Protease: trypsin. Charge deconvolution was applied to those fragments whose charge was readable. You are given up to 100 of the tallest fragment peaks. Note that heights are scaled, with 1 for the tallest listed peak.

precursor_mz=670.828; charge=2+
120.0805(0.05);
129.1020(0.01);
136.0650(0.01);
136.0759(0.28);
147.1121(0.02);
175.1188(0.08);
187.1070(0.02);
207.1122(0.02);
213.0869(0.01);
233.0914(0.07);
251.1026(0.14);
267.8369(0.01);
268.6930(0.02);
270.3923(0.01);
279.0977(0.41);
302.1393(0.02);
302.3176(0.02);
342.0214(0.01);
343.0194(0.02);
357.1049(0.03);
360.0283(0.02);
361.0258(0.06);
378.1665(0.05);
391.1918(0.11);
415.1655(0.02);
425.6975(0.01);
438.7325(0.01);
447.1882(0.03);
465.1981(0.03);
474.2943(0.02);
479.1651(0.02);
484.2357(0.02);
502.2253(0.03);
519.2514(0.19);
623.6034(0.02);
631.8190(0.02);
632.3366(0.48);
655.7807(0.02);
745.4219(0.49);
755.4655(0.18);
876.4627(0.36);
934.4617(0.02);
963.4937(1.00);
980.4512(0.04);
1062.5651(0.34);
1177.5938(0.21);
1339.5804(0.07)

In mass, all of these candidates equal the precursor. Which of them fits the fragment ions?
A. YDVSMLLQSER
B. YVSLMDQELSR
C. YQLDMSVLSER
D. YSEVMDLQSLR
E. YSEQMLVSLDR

Best fit: A
Matched b and y fragment ions: 13 for A, 3 for B, 3 for C, 3 for D and 3 for E.

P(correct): 99%
What each peak is: 136.0759: immonium Y; 175.1188: y(1)+; 187.1070: VS internal; 251.1026: a(2)+; 279.0977: b(2)+; 378.1665: b(3)+; 391.1918: y(3)+; 438.7325: y(7)++; 447.1882: b(4)-H2O+; 465.1981: b(4)+; 502.2253: y(4)-NH3+; 519.2514: y(4)+; 632.3366: y(5)+; 745.4219: y(6)+; 876.4627: y(7)+; 963.4937: y(8)+; 1062.5651: y(9)+; 1177.5938: y(10)+